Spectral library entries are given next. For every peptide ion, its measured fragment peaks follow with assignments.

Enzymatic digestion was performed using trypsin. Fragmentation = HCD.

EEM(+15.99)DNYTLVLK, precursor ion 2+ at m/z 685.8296
[
129.1018 20 y1-H2O
130.0854 15 y1-NH3
136.0748 26 immonium Y
147.1119 40 y1
175.1177 12
178.2650 12
195.0795 9
216.0975 13
228.1348 14
229.1183 15
231.0938 11 a2
242.1876 12 y2-H2O
256.1665 15
259.0890 10 b2
260.1966 99 y2
270.1808 12
287.1328 14
299.2082 17
327.2040 100
359.2665 44 y3
388.1222 31 b3-H2O
398.2769 33
399.2931 13
416.2917 45
426.2730 78
440.2886 33
452.2238 10
472.3501 15 y4
515.3589 34
539.3521 21
554.2231 13
573.3990 23 y5
610.3036 12
644.8351 12
667.3287 14
668.3454 13
736.4598 23 y6
850.4755 14
965.5370 35 y8
1112.5464 12 y9
]
Confidence: high, 99%

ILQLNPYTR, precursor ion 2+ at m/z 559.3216
[
86.0954 22 immonium L/I
101.0699 19 immonium Q
120.0794 13
129.1014 6
147.1111 6
175.1180 7 y1
185.0907 5
197.1278 7
199.1794 55 a2
214.1557 6 internal-LQ-CO
225.1262 5
227.1271 6
227.1745 29 b2
242.1485 21 internal-LQ
268.6426 9 y4(2+)
313.1498 6
314.1519 9
339.1644 6
355.2336 31 b3
413.1822 10
426.2359 7
427.2380 17
434.2217 7
437.2314 30 y7-H2O(2+)
439.2268 5 y3
446.2414 6 y7(2+)
519.2494 6 y4-NH3
526.2686 6
536.2825 58 y4
544.8071 6
547.3092 13
650.3276 60 y5
660.3880 12
759.4164 7
763.4077 83 y6
873.4584 5 y7-H2O
874.4424 16 y7-NH3
891.4655 100 y7
970.5439 5
1004.5482 16 y8
]
Confidence: high, 99%